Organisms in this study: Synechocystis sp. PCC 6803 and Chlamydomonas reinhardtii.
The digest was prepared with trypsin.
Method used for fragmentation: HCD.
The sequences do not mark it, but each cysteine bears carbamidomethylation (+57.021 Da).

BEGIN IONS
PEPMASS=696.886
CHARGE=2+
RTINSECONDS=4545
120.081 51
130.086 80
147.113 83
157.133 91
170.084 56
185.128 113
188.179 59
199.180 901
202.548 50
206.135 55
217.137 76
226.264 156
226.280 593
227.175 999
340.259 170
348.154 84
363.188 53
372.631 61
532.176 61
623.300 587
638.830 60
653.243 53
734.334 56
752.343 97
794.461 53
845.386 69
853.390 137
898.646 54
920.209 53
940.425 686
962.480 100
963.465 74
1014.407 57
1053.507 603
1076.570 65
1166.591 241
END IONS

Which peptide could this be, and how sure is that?
#1 LLIISTEPYSEK, probability 99%

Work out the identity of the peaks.
147.113 (y1); 363.188 (y3); 623.300 (y5); 752.343 (y6); 853.390 (y7); 940.425 (y8); 1053.507 (y9); 1166.591 (y10); 227.175 (b2); 340.259 (b3); 130.086 (y1-17); 734.334 (y6-18); 199.180 (a2); 348.154 (internal PYS)

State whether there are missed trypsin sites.
No missed sites.

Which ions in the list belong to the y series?
y1, y3, y5, y6, y7, y8, y9 and y10.